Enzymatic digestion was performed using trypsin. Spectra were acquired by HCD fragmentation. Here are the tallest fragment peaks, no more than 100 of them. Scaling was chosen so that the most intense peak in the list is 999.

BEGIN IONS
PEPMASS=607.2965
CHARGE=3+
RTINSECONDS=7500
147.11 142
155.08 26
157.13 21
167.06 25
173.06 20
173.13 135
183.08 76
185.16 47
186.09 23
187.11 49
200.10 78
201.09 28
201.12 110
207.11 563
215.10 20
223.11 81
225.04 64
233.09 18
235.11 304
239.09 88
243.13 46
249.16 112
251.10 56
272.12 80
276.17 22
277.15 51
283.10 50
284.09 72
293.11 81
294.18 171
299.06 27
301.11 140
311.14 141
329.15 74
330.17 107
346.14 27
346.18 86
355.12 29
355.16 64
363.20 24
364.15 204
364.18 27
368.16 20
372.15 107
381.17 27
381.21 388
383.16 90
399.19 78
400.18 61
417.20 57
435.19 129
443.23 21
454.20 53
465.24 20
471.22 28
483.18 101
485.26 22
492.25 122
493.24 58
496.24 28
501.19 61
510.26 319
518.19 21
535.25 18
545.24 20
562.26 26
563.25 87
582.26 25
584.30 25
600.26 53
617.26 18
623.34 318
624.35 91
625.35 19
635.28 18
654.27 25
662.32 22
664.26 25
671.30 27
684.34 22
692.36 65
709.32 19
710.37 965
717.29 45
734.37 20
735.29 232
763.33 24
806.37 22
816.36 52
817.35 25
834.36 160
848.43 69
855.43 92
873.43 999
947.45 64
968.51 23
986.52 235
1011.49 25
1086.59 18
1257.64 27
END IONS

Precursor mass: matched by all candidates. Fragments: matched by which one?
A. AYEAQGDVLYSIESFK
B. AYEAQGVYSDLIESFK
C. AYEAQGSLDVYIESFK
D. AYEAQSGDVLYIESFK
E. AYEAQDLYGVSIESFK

Answer: A
Matches (b and y ions) = 16 for A, 10 for B, 10 for C, 10 for D and 11 for E.

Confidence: firm
Marked peaks: [(147.11, "y1"), (173.06, "int(GD)"), (173.13, "int(SI-28)"), (183.08, "int(EA-18)"), (186.09, "int(QG)"), (187.11, "int(DV-28)"), (200.10, "int(AQ)"), (201.09, "int(EA)"), (201.12, "int(SI)"), (207.11, "a2"), (215.10, "int(DV)"), (223.11, "int(YS-28)"), (233.09, "int(YS-18)"), (235.11, "b2"), (243.13, "int(IE)"), (251.10, "int(YS)"), (272.12, "int(GDV)"), (276.17, "y2-18"), (277.15, "y2-17"), (293.11, "int(YE)"), (294.18, "y2"), (301.11, "int(QGD)"), (311.14, "int(EAQ-18)"), (329.15, "int(EAQ)"), (330.17, "int(SIE)"), (346.14, "b3-18"), (363.20, "y3-18"), (364.15, "b3"), (364.18, "y3-17"), (372.15, "int(AQGD)"), (381.21, "y3"), (400.18, "int(QGDV)"), (417.20, "int(SIES)"), (435.19, "b4"), (492.25, "y4-18"), (510.26, "y4"), (535.25, "a5"), (545.24, "b5-18"), (563.25, "b5"), (623.34, "y5"), (684.34, "y12-18(2+)"), (692.36, "y6-18"), (710.37, "y6"), (717.29, "b7-18"), (735.29, "b7"), (806.37, "a8"), (816.36, "b8-18"), (834.36, "b8"), (855.43, "y7-18"), (873.43, "y7"), (947.45, "b9"), (968.51, "y8-18"), (986.52, "y8"), (1257.64, "y11")]